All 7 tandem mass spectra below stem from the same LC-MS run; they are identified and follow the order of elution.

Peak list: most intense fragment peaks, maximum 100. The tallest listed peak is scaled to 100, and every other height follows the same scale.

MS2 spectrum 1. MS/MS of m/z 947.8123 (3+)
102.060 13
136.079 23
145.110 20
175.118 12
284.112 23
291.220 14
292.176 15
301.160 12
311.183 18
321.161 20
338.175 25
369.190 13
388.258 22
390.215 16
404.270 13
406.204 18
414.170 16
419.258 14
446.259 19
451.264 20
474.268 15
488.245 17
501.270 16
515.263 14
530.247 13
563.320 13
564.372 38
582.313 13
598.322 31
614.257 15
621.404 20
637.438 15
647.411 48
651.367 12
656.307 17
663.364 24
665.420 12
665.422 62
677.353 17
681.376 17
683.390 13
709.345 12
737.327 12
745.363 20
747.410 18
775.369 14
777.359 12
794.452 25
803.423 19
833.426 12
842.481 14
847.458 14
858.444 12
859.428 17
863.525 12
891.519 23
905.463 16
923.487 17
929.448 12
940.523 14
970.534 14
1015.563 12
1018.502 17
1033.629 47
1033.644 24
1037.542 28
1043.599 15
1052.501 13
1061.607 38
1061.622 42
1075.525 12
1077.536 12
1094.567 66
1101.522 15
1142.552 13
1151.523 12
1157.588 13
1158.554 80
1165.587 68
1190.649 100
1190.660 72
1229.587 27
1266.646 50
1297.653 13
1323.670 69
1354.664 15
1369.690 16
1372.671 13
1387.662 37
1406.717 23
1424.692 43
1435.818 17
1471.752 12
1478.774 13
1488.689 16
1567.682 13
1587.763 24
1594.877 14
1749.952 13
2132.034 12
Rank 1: (itraq4)-FK(itraq4)TPEGLEYTGTAGNELM(ox)FIYR
Conf.: near certain, 99%
Monoisotopic mass: 2840.4299 Da | Backbone bonds with an ion: 17 of 21 | Species: Acidithiobacillus ferrooxidans
Peak identities:
ion	m/z
tag ion	145.110
y1	175.118
b1	292.176
y2-NH3	321.161
y2	338.175
b5++	446.259
y3	451.264
b2	564.372
y4	598.322
b3-H2O	647.411
b3	665.422
b9++	677.353
y5	745.363
y6-CH4SO	794.452
b13-H2O++	833.426
y6	858.444
b5	891.519
y7-CH4SO	923.487
a7	1033.629
y8-CH4SO	1037.542
b7-H2O	1043.599
b7	1061.622
y8	1101.522
y9	1158.554
y10-CH4SO	1165.587
b8	1190.660
y10	1229.587
y21-H2O++	1266.646
y12-CH4SO	1323.670
y12	1387.662
y13	1488.689
y14-CH4SO	1587.763

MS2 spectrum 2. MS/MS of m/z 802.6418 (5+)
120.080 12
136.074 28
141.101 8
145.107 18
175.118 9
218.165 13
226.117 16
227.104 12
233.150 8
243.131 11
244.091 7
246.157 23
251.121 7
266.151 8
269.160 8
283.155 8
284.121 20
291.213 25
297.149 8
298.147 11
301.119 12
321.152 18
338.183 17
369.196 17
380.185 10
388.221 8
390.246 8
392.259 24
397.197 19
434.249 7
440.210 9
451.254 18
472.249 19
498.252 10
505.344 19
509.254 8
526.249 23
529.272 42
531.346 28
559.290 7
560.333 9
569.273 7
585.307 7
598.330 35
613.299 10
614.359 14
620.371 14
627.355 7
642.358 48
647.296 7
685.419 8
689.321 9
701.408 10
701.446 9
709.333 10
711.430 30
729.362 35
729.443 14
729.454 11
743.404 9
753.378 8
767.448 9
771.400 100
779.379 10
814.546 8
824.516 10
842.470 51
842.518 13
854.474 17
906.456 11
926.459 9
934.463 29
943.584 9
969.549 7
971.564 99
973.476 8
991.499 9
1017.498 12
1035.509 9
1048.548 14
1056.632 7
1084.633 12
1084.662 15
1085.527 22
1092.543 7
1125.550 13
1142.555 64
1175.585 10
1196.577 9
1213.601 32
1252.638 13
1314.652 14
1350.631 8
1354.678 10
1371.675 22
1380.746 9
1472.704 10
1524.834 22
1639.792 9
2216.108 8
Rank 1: (itraq4)-K(itraq4)NPTLEIPAGATVDVTFINTNK(itraq4)GFGHSFDITK(itraq4)
Conf.: very likely, 90%
Monoisotopic mass: 4008.1808 Da | Backbone bonds with an ion: 14 of 31 | Species: Acidithiobacillus ferrooxidans
Peak identities:
ion	m/z
immonium F	120.080
tag ion	145.107
int PAG	226.117
y1	291.213
y2	392.259
y3	505.344
b2	531.346
y4	620.371
a4	701.446
b4-H2O	711.430
b4	729.454
y5	767.448
b5-H2O	824.516
b5	842.518
y6	854.474
b6	971.564
y8	1048.548
b7	1084.662
y10	1252.638
y11	1524.834

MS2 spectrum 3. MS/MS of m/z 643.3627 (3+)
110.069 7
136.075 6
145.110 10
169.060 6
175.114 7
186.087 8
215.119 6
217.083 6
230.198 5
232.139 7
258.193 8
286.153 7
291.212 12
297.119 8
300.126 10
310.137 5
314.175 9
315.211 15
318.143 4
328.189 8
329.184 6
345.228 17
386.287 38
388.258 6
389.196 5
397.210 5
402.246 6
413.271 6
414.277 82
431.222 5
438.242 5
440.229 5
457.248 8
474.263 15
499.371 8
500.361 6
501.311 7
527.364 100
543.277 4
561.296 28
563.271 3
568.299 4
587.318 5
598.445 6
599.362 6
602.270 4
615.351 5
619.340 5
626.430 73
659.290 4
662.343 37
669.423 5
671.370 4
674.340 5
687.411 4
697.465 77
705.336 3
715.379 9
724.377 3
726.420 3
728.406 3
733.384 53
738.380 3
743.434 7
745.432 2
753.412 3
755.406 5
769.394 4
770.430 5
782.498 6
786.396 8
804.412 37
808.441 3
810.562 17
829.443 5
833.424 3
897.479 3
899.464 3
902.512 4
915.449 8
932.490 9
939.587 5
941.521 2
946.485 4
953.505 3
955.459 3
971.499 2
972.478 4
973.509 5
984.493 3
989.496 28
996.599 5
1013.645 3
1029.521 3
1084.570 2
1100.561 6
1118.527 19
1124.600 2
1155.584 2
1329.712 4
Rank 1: (itraq4)-IGVLVALEGQAATSELGR
Conf.: near certain, 99%
Monoisotopic mass: 1927.0860 Da | Backbone bonds with an ion: 16 of 17 | Species: Acidithiobacillus ferrooxidans
Peak identities:
ion	m/z
tag ion	145.110
int GQ	186.087
int SE	217.083
a1	230.198
y2	232.139
b1	258.193
b2	315.211
y3	345.228
a3	386.287
b3	414.277
y4-NH3	457.248
y4	474.263
a4	499.371
b4	527.364
y5-H2O	543.277
y5	561.296
b5	626.430
y6	662.343
b6	697.465
y7-H2O	715.379
y7	733.384
y8-H2O	786.396
y8	804.412
b7	810.562
y9-NH3	915.449
y9	932.490
b8	939.587
y10-H2O	971.499
y10-NH3	972.478
y10	989.496
b9	996.599
y11	1118.527

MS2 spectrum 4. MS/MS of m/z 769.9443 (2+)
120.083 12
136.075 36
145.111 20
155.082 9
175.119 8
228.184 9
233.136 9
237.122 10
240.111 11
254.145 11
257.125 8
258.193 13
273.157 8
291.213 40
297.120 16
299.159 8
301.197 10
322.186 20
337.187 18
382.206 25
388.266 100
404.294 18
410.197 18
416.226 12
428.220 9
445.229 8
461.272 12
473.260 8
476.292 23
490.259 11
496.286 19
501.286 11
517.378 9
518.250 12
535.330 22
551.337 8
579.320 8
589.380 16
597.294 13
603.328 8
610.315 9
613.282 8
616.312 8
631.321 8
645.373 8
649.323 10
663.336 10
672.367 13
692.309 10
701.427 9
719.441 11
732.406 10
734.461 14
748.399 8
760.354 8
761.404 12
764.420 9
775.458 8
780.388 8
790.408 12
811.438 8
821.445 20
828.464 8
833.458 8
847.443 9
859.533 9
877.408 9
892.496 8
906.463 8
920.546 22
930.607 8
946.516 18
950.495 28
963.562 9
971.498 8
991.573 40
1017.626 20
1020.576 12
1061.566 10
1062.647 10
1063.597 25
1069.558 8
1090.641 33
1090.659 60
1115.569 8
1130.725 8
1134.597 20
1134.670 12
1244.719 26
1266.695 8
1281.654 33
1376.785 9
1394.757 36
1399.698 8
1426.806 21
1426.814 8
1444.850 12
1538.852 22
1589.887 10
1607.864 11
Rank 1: (itraq4)-LFALEGVTLEFR
Conf.: very likely, 90%
Monoisotopic mass: 1537.8626 Da | Backbone bonds with an ion: 8 of 11 | Species: Acidithiobacillus ferrooxidans
Peak identities:
ion	m/z
immonium F	120.083
y1	175.119
b1	258.193
y2	322.186
b3	476.292
b4	589.380
y6	764.420
b6	775.458
y7	821.445
y8	950.495
y9	1063.597
y10	1134.597

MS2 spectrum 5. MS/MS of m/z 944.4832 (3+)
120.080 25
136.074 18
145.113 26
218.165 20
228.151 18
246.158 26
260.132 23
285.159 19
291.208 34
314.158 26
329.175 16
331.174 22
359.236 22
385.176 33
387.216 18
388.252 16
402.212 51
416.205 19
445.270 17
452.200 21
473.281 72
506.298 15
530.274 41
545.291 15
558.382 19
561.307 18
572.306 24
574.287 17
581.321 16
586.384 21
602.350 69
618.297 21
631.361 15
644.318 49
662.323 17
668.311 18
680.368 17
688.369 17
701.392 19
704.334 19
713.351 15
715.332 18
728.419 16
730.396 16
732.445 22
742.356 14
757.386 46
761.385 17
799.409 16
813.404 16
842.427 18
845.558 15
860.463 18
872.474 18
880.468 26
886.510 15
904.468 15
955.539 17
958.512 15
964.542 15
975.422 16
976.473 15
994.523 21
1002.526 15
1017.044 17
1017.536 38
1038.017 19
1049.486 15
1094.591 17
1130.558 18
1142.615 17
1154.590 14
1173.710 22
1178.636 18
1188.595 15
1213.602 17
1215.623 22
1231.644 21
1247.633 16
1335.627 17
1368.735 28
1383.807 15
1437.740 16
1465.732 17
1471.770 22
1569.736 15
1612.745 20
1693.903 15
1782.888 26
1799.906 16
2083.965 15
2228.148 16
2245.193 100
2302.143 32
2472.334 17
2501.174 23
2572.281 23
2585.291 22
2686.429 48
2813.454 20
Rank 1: (itraq4)-DAAQNLFQGLFFSPDRYDLSAVGR
Conf.: very likely, 90%
Monoisotopic mass: 2830.4160 Da | Backbone bonds with an ion: 10 of 23 | Species: Acidithiobacillus ferrooxidans
Peak identities:
ion	m/z
immonium F	120.080
immonium Y	136.074
b1	260.132
b2	331.174
b3	402.212
b4	530.274
b5	644.318
b6	757.386
y8	880.468
b7	904.468
y18++	1038.017
y21++	1215.623
y13-NH3	1465.732
y14-NH3	1612.745
y16-NH3	1782.888
y16	1799.906
y20	2302.143
b21	2501.174
y23	2572.281

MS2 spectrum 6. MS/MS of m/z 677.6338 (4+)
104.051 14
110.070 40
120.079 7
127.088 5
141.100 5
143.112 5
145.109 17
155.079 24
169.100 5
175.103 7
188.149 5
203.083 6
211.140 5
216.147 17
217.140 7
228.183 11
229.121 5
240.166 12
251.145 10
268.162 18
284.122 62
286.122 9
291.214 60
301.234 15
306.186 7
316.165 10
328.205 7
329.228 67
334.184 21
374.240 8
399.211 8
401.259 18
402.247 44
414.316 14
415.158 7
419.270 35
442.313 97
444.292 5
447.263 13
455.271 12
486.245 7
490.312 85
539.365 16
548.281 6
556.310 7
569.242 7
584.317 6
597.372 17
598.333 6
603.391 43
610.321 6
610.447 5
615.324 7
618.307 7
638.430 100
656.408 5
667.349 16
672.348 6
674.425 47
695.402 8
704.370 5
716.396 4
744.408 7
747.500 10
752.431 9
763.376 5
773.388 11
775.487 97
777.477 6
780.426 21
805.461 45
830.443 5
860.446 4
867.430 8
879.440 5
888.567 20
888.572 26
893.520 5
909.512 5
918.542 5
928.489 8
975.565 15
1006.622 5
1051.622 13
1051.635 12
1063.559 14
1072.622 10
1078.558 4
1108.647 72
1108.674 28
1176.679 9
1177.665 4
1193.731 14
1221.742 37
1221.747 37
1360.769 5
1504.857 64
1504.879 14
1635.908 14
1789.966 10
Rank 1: (itraq4)-AIIPVHLYGLPADMPGIMALAQK(itraq4)
Conf.: near certain, 99%
Monoisotopic mass: 2706.5209 Da | Backbone bonds with an ion: 20 of 22 | Species: Acidithiobacillus ferrooxidans
Peak identities:
ion	m/z
immonium M	104.051
immonium H	110.070
tag ion	145.109
int PG	155.079
a1	188.149
int MA	203.083
b1	216.147
int GLP	268.162
int PAD	284.122
int MPG	286.122
y1	291.214
a2	301.234
int IMA	316.165
b2	329.228
int PVH	334.184
y2-H2O	401.259
y2-NH3	402.247
a3	414.316
y2	419.270
b3	442.313
y3	490.312
b4	539.365
y4	603.391
b5	638.430
int PVHLYG	667.349
y5	674.425
a6	747.500
b6	775.487
y6	805.461
b7	888.572
y7	918.542
y8	975.565
b8	1051.635
y9	1072.622
b9	1108.674
b10	1221.747
b13	1504.857
b14	1635.908
b16	1789.966

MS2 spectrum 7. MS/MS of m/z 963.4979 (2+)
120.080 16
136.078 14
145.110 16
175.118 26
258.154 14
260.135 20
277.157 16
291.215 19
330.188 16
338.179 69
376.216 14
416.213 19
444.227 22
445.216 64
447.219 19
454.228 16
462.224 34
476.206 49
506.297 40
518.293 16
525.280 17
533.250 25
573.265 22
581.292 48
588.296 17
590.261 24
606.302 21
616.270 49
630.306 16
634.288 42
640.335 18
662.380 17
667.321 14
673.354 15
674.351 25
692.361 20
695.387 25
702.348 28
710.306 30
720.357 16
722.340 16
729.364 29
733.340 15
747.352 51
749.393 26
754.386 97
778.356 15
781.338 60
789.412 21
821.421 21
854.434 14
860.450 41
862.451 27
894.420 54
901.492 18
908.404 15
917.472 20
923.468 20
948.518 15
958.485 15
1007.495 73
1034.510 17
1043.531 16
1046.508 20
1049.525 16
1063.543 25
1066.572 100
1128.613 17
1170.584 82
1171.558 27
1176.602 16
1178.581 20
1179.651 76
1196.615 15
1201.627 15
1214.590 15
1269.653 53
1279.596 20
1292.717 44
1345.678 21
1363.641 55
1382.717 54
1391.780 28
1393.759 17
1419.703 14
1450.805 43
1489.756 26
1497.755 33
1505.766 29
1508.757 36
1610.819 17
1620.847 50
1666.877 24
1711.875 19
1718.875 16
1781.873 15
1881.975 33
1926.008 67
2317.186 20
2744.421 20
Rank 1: (itraq4)-DTDGTLLGFIGADFALR
Conf.: near certain, 99%
Monoisotopic mass: 1925.0016 Da | Backbone bonds with an ion: 10 of 16 | Species: Acidithiobacillus ferrooxidans
Peak identities:
ion	m/z
immonium F	120.080
tag ion	145.110
y1	175.118
b1	260.135
b3	476.206
y10-NH3++	525.280
b5-H2O	616.270
b5	634.288
y6-H2O	674.351
y6	692.361
b6-H2O	729.364
b6	747.352
y7	749.393
b7	860.450
b8	917.472
b9-H2O	1046.508
y10-NH3	1049.525
y10	1066.572
y11	1179.651
y12	1292.717
y13	1393.759
y14	1450.805
y16	1666.877
precursor	1926.008
Probable co-eluting peptide: (itraq4)-NADQFGK(itraq4)ETLDLVYLLAEQDYR, charge 3, m/z 963.83; its peaks: b2 330.188, y2 338.179, b3 445.216, y5 710.306, y9 1170.584, y10 1269.653, y12 1497.755, b12 1620.847

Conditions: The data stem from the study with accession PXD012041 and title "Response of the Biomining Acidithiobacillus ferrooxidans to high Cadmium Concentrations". Organism(s): Acidithiobacillus ferrooxidans ATCC 53993. Experimental condition: strain: ATCC 53993; material: cells; itraq mix: control (114), adapted to 100 mM CdSO4 (115), 60 min shock in 75 mM CdSO4 (116). The peptides come from proteins digested with trypsin. The mass spectrometer was TripleTOF 5600.